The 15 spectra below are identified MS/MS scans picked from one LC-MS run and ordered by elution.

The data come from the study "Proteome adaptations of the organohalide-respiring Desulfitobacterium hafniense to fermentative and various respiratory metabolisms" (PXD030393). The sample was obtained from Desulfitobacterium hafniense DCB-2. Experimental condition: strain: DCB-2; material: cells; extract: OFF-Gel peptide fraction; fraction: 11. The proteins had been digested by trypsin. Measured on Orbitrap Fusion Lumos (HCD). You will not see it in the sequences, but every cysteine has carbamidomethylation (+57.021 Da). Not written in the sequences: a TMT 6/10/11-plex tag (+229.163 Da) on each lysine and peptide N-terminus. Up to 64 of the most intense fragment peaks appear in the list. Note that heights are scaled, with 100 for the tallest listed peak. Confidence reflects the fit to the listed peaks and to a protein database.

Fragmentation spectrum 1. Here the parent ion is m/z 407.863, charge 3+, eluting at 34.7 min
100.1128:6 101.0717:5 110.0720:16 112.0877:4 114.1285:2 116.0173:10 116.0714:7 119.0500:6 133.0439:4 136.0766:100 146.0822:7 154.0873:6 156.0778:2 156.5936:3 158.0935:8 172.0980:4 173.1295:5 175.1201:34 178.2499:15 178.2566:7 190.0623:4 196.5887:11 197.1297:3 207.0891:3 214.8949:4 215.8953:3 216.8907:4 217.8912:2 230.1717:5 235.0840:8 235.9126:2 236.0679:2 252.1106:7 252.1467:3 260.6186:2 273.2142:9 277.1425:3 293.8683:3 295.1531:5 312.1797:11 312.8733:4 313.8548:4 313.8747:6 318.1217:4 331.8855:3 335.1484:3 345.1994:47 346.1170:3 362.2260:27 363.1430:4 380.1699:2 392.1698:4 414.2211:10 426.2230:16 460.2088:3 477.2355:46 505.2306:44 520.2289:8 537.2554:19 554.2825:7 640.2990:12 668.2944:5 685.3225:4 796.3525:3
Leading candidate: DCYQNHR
Probability correct: 98%
Lower-ranked matches: none
Marked peaks:
101.0717	imm. Q
110.0720	imm. H
112.0877	imm. R-NH3
133.0439	imm. C(cam)
136.0766	imm. Y
156.5936	y2²⁺
158.0935	y1-NH3
175.1201	y1
230.1717	intact tag
252.1106	internal NH
295.1531	y2-NH3
312.1797	y2
345.1994	b1
380.1699	internal QNH
426.2230	y3
477.2355	a2
505.2306	b2
537.2554	y4-NH3
554.2825	y4
640.2990	a3
668.2944	b3
796.3525	b4

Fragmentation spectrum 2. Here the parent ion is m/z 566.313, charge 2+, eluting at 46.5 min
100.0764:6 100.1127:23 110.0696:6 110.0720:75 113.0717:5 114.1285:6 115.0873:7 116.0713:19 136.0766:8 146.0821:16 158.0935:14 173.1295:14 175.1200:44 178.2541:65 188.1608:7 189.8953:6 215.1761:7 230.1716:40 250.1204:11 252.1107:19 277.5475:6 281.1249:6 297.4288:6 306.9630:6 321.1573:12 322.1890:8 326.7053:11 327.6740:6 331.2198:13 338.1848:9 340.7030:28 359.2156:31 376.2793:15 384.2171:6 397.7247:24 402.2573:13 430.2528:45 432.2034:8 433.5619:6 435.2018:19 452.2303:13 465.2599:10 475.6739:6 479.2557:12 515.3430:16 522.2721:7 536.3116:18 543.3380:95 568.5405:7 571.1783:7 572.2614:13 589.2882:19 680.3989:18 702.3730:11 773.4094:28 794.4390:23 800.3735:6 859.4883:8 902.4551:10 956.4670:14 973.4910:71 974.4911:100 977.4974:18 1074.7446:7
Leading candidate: EALHNYR
Probability correct: 99%
Lower-ranked matches: none
Marked peaks:
110.0720	imm. H
136.0766	imm. Y
158.0935	y1-NH3
175.1200	y1
230.1716	intact tag
252.1107	internal HN
321.1573	y2-NH3
322.1890	internal ALH
331.2198	a1
338.1848	y2
340.7030	b4²⁺
359.2156	b1
397.7247	b5²⁺
402.2573	a2
430.2528	b2
435.2018	y3-NH3
452.2303	y3
479.2557	b6²⁺
515.3430	a3
543.3380	b3
572.2614	y4-NH3
589.2882	y4
680.3989	b4
702.3730	y5
773.4094	y6
794.4390	b5

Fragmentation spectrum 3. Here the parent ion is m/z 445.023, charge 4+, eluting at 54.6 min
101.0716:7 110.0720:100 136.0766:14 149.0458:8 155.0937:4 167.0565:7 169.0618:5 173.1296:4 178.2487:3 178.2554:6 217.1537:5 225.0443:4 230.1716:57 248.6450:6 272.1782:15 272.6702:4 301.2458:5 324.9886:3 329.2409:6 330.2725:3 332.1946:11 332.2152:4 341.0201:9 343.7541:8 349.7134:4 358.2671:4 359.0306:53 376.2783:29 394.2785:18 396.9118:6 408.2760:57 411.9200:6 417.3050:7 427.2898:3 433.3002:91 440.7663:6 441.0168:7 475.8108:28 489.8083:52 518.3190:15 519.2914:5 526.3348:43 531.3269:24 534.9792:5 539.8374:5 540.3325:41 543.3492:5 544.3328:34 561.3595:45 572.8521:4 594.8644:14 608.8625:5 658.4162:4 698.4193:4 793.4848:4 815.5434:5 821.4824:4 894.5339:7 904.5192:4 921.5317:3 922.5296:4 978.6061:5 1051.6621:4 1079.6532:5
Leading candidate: VKEYTHQGK
Probability correct: 99%
Lower-ranked matches: none
Marked peaks:
101.0716	imm. Q
110.0720	imm. H
136.0766	imm. Y
217.1537	y2²⁺
230.1716	intact tag
272.6702	y3-NH3²⁺
301.2458	a1
329.2409	b1
343.7541	b2²⁺
349.7134	y4²⁺
358.2671	y1-H2O
376.2783	y1
408.2760	b3²⁺
433.3002	y2
440.7663	precursor-NH3⁴⁺
441.0168	precursor-NH3⁴⁺ iso1
489.8083	b4²⁺
531.3269	b5-H2O²⁺
540.3325	b5²⁺
543.3492	y3-H2O
544.3328	y3-NH3
561.3595	y3
608.8625	b6²⁺
698.4193	y4
815.5434	b3
978.6061	b4
1051.6621	a5
1079.6532	b5

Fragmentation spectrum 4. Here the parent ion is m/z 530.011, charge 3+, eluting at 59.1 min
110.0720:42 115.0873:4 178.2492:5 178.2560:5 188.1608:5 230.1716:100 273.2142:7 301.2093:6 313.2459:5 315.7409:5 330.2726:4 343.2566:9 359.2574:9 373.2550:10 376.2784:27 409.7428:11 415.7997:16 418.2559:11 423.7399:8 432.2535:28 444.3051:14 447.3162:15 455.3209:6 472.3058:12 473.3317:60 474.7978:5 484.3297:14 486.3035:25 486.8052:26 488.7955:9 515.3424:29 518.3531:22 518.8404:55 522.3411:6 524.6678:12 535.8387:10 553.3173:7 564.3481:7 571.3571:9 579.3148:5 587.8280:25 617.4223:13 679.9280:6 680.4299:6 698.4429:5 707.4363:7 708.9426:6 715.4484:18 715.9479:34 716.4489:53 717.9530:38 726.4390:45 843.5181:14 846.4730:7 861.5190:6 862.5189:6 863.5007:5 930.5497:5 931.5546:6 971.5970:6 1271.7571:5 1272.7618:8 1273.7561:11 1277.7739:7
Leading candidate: AKSPEVAAK
Probability correct: 99%
Lower-ranked matches: none
Marked peaks:
230.1716	intact tag
273.2142	a1
301.2093	b1
373.2550	b3²⁺
376.2784	y1
447.3162	y2
486.3035	b5²⁺
486.8052	b5²⁺ iso1
518.3531	y3
535.8387	b6²⁺
571.3571	b7²⁺
617.4223	y4
843.5181	y6
930.5497	y7
971.5970	b5

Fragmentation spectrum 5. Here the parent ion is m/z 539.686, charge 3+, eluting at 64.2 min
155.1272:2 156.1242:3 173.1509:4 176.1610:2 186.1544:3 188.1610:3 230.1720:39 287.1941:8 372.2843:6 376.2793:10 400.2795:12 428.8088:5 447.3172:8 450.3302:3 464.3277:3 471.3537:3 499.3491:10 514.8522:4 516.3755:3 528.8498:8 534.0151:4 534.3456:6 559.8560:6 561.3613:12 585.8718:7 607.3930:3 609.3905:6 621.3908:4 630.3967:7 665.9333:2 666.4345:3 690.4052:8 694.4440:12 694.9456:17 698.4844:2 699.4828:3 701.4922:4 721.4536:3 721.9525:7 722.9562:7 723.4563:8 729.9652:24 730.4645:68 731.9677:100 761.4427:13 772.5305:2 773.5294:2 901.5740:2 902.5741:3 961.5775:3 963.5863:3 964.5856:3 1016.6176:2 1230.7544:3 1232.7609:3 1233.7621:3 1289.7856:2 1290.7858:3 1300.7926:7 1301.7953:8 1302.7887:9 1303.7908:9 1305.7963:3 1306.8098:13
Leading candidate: GLVKAENAK
Probability correct: 99%
Lower-ranked matches: none
Marked peaks:
230.1720	intact tag
287.1941	b1
372.2843	a2
376.2793	y1
400.2795	b2
428.8088	b4²⁺
447.3172	y2
464.3277	b5²⁺
471.3537	a3
499.3491	b3
528.8498	b6²⁺
534.0151	precursor-NH3³⁺
534.3456	precursor-NH3³⁺ iso1
559.8560	y6²⁺
561.3613	y3
585.8718	b7²⁺
609.3905	y7²⁺
621.3908	b8²⁺
665.9333	y8²⁺
666.4345	y8²⁺ iso1
690.4052	y4
761.4427	y5

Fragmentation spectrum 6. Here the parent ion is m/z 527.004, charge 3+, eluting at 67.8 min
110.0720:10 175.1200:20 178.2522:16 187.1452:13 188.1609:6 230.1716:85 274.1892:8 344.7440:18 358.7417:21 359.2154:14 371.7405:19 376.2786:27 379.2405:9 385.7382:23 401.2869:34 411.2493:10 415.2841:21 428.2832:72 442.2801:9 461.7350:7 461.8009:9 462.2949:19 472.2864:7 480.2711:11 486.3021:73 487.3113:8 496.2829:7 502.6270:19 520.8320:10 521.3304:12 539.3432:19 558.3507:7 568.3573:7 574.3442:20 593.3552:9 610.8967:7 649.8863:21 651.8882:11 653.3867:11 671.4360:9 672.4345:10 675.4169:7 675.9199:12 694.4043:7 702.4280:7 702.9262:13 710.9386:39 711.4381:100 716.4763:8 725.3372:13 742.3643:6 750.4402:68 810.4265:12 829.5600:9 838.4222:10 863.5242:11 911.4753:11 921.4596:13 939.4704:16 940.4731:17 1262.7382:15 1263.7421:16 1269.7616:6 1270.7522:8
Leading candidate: EKLPNYK
Probability correct: 99%
Lower-ranked matches: none
Marked peaks:
230.1716	intact tag
358.7417	b2²⁺
359.2154	b1
376.2786	y1
415.2841	b3²⁺
520.8320	b5²⁺
521.3304	precursor-NH3³⁺
539.3432	y2
593.3552	b6-H2O²⁺
610.8967	y6²⁺
653.3867	y3
716.4763	b2
750.4402	y4
829.5600	b3
863.5242	y5

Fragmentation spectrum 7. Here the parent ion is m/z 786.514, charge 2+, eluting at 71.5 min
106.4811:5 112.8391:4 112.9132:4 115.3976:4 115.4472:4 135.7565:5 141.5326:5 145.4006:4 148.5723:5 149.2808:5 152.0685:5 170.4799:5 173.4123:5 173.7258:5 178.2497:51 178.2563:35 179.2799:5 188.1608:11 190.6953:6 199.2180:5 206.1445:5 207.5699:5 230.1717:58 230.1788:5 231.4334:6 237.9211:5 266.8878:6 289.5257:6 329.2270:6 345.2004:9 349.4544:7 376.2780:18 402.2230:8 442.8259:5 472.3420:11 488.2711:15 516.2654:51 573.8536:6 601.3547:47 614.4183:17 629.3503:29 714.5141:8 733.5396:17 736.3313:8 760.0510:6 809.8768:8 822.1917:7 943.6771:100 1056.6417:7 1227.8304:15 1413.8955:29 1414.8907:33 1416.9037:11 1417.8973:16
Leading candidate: DGNIPLKK
Probability correct: 95%
Lower-ranked matches: none
Marked peaks:
230.1717	intact tag
345.2004	b1
376.2780	y1
402.2230	b2
472.3420	y4²⁺
488.2711	a3
516.2654	b3
601.3547	a4
614.4183	y7²⁺
629.3503	b4
733.5396	y2
943.6771	y4
1227.8304	y7

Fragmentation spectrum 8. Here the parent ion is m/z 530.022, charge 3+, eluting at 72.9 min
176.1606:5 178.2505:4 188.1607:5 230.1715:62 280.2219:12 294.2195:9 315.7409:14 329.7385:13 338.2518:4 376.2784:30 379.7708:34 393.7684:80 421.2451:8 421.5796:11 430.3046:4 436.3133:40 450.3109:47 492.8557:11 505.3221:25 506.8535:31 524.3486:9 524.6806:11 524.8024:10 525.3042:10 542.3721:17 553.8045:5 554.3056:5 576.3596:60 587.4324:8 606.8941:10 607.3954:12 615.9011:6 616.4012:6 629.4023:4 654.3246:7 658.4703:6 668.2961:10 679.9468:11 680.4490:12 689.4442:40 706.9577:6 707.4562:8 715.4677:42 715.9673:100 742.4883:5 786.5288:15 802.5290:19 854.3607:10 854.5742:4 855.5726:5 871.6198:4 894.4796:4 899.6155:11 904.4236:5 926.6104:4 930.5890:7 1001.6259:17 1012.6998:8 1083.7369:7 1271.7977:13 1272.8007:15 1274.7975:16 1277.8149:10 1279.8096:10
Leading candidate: KAQLLAEK
Probability correct: 99%
Lower-ranked matches: none
Marked peaks:
230.1715	intact tag
294.2195	b1²⁺
329.7385	b2²⁺
376.2784	y1
393.7684	b3²⁺
450.3109	b4²⁺
505.3221	y2
506.8535	b5²⁺
524.3486	precursor-NH3³⁺
524.6806	precursor-NH3³⁺ iso1
542.3721	b6²⁺
576.3596	y3
587.4324	b1
606.8941	b7²⁺
607.3954	b7²⁺ iso1
658.4703	b2
689.4442	y4
786.5288	b3
802.5290	y5
871.6198	a4
899.6155	b4
930.5890	y6
1001.6259	y7
1012.6998	b5
1083.7369	b6

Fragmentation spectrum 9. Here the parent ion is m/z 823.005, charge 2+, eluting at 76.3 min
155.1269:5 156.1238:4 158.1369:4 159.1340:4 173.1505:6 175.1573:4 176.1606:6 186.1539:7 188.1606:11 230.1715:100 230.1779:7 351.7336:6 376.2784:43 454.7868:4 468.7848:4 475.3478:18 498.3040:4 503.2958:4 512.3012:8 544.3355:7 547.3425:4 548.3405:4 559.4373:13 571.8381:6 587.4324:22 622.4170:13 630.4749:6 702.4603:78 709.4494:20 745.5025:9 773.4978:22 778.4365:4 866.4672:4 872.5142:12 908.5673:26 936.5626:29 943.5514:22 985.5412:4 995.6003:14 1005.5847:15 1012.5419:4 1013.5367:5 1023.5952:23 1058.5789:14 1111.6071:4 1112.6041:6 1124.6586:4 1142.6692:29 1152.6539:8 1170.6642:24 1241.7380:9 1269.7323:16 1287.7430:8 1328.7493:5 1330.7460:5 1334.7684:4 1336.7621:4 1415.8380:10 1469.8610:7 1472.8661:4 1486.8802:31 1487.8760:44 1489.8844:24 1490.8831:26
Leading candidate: KDAYSFVK
Probability correct: 99%
Lower-ranked matches: none
Marked peaks:
230.1715	intact tag
376.2784	y1
468.7848	b4²⁺
475.3478	y2
503.2958	b5-H2O²⁺
512.3012	b5²⁺
559.4373	a1
587.4324	b1
622.4170	y3
702.4603	b2
709.4494	y4
745.5025	a3
773.4978	b3
872.5142	y5
908.5673	a4
936.5626	b4
943.5514	y6
995.6003	a5
1005.5847	b5-H2O
1023.5952	b5
1058.5789	y7
1142.6692	a6
1152.6539	b6-H2O
1170.6642	b6
1241.7380	a7
1269.7323	b7

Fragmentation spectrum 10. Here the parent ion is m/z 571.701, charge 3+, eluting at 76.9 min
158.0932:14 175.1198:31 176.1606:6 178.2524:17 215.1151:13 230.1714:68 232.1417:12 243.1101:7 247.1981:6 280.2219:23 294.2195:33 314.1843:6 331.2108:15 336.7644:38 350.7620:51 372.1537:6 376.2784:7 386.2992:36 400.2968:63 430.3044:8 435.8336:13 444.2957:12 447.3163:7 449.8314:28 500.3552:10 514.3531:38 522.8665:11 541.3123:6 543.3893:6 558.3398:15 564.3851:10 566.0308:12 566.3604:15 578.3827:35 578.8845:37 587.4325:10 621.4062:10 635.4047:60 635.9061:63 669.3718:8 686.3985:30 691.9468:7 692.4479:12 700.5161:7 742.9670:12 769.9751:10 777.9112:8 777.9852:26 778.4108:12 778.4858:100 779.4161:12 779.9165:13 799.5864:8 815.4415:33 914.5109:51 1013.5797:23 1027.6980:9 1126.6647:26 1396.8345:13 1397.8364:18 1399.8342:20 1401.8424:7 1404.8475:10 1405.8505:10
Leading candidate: KLVVEQNIVGR
Probability correct: 99%
Lower-ranked matches: none
Marked peaks:
158.0932	y1-NH3
175.1198	y1
215.1151	y2-NH3
230.1714	intact tag
232.1417	y2
243.1101	internal QN
294.2195	b1²⁺
314.1843	y3-NH3
331.2108	y3
350.7620	b2²⁺
372.1537	internal EQN
400.2968	b3²⁺
444.2957	y4
449.8314	b4²⁺
514.3531	b5²⁺
541.3123	y5-NH3
558.3398	y5
566.0308	precursor-NH3³⁺
566.3604	precursor-NH3³⁺ iso1
578.3827	b6²⁺
578.8845	b6²⁺ iso1
587.4325	b1
635.4047	b7²⁺
635.9061	b7²⁺ iso1
669.3718	y6-NH3
686.3985	y6
691.9468	b8²⁺
700.5161	b2
799.5864	b3
815.4415	y7
914.5109	y8
1013.5797	y9
1027.6980	b5
1126.6647	y10

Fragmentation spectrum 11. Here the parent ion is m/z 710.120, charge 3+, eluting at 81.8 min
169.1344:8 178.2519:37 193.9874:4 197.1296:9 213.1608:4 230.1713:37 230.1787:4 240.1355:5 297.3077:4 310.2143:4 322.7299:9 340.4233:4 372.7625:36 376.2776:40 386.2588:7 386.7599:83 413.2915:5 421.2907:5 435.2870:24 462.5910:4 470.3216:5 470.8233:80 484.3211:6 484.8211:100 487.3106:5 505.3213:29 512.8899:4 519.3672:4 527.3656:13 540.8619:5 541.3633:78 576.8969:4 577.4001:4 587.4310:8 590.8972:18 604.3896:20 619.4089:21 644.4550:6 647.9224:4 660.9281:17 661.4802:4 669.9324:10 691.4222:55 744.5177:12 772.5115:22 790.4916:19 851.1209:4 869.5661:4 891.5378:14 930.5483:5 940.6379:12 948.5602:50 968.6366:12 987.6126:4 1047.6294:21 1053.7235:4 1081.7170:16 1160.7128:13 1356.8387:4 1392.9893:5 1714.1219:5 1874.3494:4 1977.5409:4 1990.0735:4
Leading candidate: KGQPVLVGTVSVEK
Probability correct: 99%
Lower-ranked matches: none
Marked peaks:
169.1344	internal PV-CO
197.1296	internal PV
213.1608	internal VL
230.1713	intact tag
310.2143	internal PVL
322.7299	b2²⁺
376.2776	y1
386.7599	b3²⁺
435.2870	b4²⁺
484.8211	b5²⁺
487.3106	y2-H2O
505.3213	y2
541.3633	b6²⁺
587.4310	b1
590.8972	b7²⁺
604.3896	y3
619.4089	b8²⁺
644.4550	b2
660.9281	b9-H2O²⁺
669.9324	b9²⁺
691.4222	y4
744.5177	a3
772.5115	b3
790.4916	y5
869.5661	b4
891.5378	y6
930.5483	y7-H2O
940.6379	a5
948.5602	y7
968.6366	b5
1047.6294	y8
1053.7235	a6
1081.7170	b6
1160.7128	y9
1356.8387	y11

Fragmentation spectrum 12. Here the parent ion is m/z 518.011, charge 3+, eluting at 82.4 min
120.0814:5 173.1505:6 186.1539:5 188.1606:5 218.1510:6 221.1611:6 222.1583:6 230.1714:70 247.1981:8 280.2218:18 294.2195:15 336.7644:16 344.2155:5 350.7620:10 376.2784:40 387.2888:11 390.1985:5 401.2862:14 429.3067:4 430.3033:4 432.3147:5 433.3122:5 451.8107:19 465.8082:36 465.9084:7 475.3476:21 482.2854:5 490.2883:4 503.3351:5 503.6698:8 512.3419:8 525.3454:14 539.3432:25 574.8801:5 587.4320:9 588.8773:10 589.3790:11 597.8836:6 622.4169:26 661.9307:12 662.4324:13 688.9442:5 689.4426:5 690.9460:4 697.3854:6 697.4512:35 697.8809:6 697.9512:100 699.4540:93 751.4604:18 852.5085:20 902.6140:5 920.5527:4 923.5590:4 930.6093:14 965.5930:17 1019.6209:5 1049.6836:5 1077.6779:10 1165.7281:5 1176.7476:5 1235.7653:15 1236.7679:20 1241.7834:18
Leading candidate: KLTEFVK
Probability correct: 99%
Lower-ranked matches: none
Marked peaks:
120.0814	imm. F
230.1714	intact tag
294.2195	b1²⁺
350.7620	b2²⁺
376.2784	y1
401.2862	b3²⁺
465.8082	b4²⁺
475.3476	y2
539.3432	b5²⁺
587.4320	b1
588.8773	b6²⁺
589.3790	b6²⁺ iso1
622.4169	y3
751.4604	y4
852.5085	y5
902.6140	a4
930.6093	b4
965.5930	y6
1049.6836	a5
1077.6779	b5
1176.7476	b6

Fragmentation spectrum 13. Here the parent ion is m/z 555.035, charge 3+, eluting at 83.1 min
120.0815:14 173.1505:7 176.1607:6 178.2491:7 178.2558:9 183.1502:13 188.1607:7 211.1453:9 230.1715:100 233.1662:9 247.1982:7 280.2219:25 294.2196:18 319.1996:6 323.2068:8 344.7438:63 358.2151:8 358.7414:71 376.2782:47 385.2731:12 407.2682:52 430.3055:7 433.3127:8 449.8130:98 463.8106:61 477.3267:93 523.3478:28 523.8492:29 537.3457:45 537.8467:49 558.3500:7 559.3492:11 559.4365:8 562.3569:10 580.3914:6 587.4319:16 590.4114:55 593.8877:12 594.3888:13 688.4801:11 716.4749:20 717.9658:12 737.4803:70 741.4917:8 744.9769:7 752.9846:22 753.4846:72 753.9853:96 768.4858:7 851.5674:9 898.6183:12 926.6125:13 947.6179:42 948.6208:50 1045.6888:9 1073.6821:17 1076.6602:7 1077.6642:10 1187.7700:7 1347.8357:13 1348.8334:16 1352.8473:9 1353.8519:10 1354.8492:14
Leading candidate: KEPIFITK
Probability correct: 99%
Lower-ranked matches: none
Marked peaks:
120.0815	imm. F
183.1502	internal PI-CO
211.1453	internal PI
230.1715	intact tag
294.2196	b1²⁺
358.2151	internal PIF
358.7414	b2²⁺
376.2782	y1
407.2682	b3²⁺
463.8106	b4²⁺
477.3267	y2
537.3457	b5²⁺
537.8467	b5²⁺ iso1
559.4365	a1
587.4319	b1
590.4114	y3
593.8877	b6²⁺
594.3888	b6²⁺ iso1
688.4801	a2
716.4749	b2
737.4803	y4
898.6183	a4
926.6125	b4
947.6179	y6
948.6208	y6 iso1
1045.6888	a5
1073.6821	b5
1076.6602	y7

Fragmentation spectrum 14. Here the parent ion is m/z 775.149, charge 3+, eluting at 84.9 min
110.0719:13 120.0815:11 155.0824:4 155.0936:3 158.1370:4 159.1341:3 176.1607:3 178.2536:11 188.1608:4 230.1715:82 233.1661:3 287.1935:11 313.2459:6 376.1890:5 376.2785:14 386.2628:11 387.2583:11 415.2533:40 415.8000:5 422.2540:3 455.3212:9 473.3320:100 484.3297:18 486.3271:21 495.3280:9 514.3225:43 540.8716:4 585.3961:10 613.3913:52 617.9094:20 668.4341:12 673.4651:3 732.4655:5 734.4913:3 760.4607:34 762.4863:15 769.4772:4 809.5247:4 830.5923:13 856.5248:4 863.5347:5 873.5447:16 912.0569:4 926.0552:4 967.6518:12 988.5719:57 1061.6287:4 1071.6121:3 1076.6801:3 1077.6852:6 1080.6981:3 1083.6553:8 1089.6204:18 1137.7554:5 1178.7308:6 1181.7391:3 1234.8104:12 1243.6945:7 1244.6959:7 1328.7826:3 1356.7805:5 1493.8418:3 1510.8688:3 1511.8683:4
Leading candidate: GQVVFLDTPGIHKPK
Probability correct: 99%
Lower-ranked matches: none
Marked peaks:
110.0719	imm. H
120.0815	imm. F
155.0824	internal PG
230.1715	intact tag
287.1935	b1
376.1890	internal FLD
376.2785	y1
387.2583	a2
415.2533	b2
415.8000	y3²⁺
455.3212	y2-H2O
473.3320	y2
484.3297	y4²⁺
486.3271	a3
495.3280	internal HK
514.3225	b3
540.8716	y5²⁺
585.3961	a4
613.3913	b4
617.9094	y7²⁺
668.4341	y8²⁺
732.4655	a5
760.4607	b5
762.4863	internal PGIHK
769.4772	precursor-NH3³⁺
830.5923	y3
856.5248	b6-NH3
873.5447	b6
926.0552	b13²⁺
967.6518	y4
988.5719	b7
1061.6287	a8
1071.6121	b8-H2O
1089.6204	b8
1137.7554	y6
1234.8104	y7
1243.6945	b10
1244.6959	b10 iso1
1328.7826	a11
1356.7805	b11
1493.8418	b12

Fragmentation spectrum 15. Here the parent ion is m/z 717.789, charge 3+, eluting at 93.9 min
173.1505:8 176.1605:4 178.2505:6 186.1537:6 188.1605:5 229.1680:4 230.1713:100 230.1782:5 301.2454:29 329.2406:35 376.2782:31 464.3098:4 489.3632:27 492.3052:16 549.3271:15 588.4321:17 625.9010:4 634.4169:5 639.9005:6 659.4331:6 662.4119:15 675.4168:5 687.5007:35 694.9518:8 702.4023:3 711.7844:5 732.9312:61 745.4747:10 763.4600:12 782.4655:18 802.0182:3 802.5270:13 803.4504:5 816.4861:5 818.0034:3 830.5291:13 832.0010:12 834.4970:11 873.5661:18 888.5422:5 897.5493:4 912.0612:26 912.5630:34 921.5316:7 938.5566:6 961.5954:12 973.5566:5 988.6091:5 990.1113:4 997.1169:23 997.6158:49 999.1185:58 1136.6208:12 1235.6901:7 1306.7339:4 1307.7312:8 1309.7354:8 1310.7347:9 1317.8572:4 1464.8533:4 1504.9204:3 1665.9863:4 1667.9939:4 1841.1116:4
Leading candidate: VYGLTASKADVVLK
Probability correct: 99%
Lower-ranked matches: none
Marked peaks:
230.1713	intact tag
301.2454	a1
329.2406	b1
376.2782	y1
464.3098	a2
489.3632	y2
492.3052	b2
549.3271	b3
588.4321	y3
634.4169	a4
639.9005	b8²⁺
659.4331	y8²⁺
662.4119	b4
675.4168	b9²⁺
687.5007	y4
694.9518	y9²⁺
711.7844	precursor-H2O³⁺
732.9312	b10²⁺
745.4747	y10²⁺
763.4600	b5
782.4655	b11²⁺
802.0182	y11²⁺
802.5270	y5
816.4861	b6-H2O
830.5291	y12²⁺
832.0010	b12²⁺
834.4970	b6
873.5661	y6
888.5422	b13²⁺
912.0612	y13²⁺
912.5630	y13²⁺ iso1
921.5316	b7
1317.8572	y8
1464.8533	b10